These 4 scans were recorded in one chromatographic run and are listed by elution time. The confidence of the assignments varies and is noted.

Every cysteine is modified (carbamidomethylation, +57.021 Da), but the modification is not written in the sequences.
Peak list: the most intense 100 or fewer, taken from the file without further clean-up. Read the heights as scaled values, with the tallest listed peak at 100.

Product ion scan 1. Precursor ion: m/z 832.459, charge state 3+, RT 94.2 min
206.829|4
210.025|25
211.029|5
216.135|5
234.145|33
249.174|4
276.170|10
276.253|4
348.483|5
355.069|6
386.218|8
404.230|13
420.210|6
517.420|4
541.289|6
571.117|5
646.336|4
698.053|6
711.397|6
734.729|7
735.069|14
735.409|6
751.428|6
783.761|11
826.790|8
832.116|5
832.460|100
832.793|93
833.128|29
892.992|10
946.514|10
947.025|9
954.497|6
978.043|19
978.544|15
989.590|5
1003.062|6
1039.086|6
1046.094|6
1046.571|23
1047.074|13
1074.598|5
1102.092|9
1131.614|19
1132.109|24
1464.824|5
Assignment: FKQHGIQVGPVRAPATGFIAAN[+0.9840]SK
Posterior probability: 0.85
Monoisotopic mass: 2494.3445 Da
Fragment matches: y2-H2O at 216.135 | y2 at 234.145 | b2 at 276.170 | b3-H2O at 386.218 | b3 at 404.230 | y4 at 420.210 | b4 at 541.289 | y21³⁺ at 698.053 | b6 at 711.397 | prec-NH3³⁺ at 826.790 | prec³⁺ at 832.460 | prec³⁺ iso1 at 832.793 | prec³⁺ iso2 at 833.128 | y18²⁺ at 892.992 | b18²⁺ at 946.514 | y20²⁺ at 978.043 | y20²⁺ iso1 at 978.544 | b19²⁺ at 1003.062 | y21²⁺ at 1046.571 | y21²⁺ iso1 at 1047.074 | b10-H2O at 1074.598 | y22-NH3²⁺ at 1102.092 | b22²⁺ at 1131.614 | b22²⁺ iso1 at 1132.109

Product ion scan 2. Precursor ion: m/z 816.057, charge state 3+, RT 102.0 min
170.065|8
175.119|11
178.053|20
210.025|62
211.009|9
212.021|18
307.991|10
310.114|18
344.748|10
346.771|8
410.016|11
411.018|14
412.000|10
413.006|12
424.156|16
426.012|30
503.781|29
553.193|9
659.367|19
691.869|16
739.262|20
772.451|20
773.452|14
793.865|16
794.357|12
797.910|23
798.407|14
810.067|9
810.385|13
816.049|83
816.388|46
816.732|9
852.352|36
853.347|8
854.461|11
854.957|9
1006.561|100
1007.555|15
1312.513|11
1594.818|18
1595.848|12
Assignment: N[+0.9840]GHNEADLPDFTQPHLYHAIR
Posterior probability: 0.95
Monoisotopic mass: 2445.1462 Da
Fragment matches: y1 at 175.119 | b3 at 310.114 | b4 at 424.156 | y8²⁺ at 503.781 | b5 at 553.193 | y5 at 659.367 | y11²⁺ at 691.869 | b7 at 739.262 | y6 at 772.451 | y6 iso1 at 773.452 | y13²⁺ at 797.910 | y13²⁺ iso1 at 798.407 | prec-H2O³⁺ at 810.067 | prec-NH3³⁺ at 810.385 | b8 at 852.352 | y14²⁺ at 854.461 | y14²⁺ iso1 at 854.957 | y8 at 1006.561 | y13 at 1594.818

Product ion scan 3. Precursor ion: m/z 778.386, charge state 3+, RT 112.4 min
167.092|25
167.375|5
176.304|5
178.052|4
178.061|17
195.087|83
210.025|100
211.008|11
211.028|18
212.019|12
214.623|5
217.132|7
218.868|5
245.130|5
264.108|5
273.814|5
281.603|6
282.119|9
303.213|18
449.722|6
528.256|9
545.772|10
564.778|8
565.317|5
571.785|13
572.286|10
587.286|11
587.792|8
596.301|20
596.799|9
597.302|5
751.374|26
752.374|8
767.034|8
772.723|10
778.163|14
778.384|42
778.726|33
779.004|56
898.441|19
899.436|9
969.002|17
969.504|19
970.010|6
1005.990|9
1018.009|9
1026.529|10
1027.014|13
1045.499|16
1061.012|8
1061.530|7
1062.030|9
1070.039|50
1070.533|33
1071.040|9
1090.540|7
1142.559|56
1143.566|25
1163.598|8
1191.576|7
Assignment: GHSN[+0.9840]GRVPGLNTPFFGEFDRK
Posterior probability: 0.98
Monoisotopic mass: 2332.1349 Da
Fragment matches: a2 at 167.092 | b2 at 195.087 | PF-CO internal at 217.132 | PF internal at 245.130 | b3-H2O at 264.108 | b3 at 282.119 | y2 at 303.213 | y7²⁺ at 449.722 | b11²⁺ at 545.772 | y4 at 565.317 | y9²⁺ at 571.785 | y9²⁺ iso1 at 572.286 | b12-H2O²⁺ at 587.286 | b12-H2O²⁺ iso1 at 587.792 | b12²⁺ at 596.301 | b12²⁺ iso1 at 596.799 | b12²⁺ iso2 at 597.302 | y6 at 751.374 | y6 iso1 at 752.374 | prec³⁺ at 778.384 | prec³⁺ iso1 at 778.726 | y7 at 898.441 | y17²⁺ at 969.002 | y17²⁺ iso1 at 969.504 | y17²⁺ iso2 at 970.010 | y18-NH3²⁺ at 1018.009 | y18²⁺ at 1026.529 | y8 at 1045.499 | y19-H2O²⁺ at 1061.012 | y19-NH3²⁺ at 1061.530 | y19-NH3²⁺ iso1 at 1062.030 | y19²⁺ at 1070.039 | y19²⁺ iso1 at 1070.533 | y19²⁺ iso2 at 1071.040 | b11 at 1090.540 | y9 at 1142.559 | y9 iso1 at 1143.566 | a12 at 1163.598 | b12 at 1191.576

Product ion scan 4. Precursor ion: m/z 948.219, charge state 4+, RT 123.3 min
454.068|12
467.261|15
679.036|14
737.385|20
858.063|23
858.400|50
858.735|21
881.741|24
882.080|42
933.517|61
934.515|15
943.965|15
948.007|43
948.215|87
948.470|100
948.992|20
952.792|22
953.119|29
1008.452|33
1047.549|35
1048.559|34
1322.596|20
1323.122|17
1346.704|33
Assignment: STMTMRN[+0.9840]GKPMDTELLSNPSHLEAVNPVLQGYTR as its M+1 isotope
Posterior probability: 0.55
Fragment matches: y8²⁺ at 467.261 | y6 at 737.385 | b23³⁺ at 858.063 | b23³⁺ iso1 at 858.400 | b23³⁺ iso2 at 858.735 | b24³⁺ at 881.741 | b24³⁺ iso1 at 882.080 | y8 at 933.517 | y8 iso1 at 934.515 | b26³⁺ at 952.792 | b26³⁺ iso1 at 953.119 | b9 at 1008.452 | y9 at 1047.549 | y9 iso1 at 1048.559 | y12 at 1346.704

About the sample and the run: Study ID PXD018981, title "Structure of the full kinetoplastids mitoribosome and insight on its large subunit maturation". The study's record names Leishmania tarentolae and Trypanosoma cruzi cruzi. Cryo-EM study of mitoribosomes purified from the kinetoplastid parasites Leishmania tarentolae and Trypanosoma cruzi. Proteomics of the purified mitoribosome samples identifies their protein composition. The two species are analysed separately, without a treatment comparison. Proteins precipitated in cold ammonium acetate/methanol, digested with trypsin, analysed by nanoLC-MS/MS on a Q Exactive Plus with EASY-nanoLC 1000, label-free. Enzyme used for proteolysis: trypsin.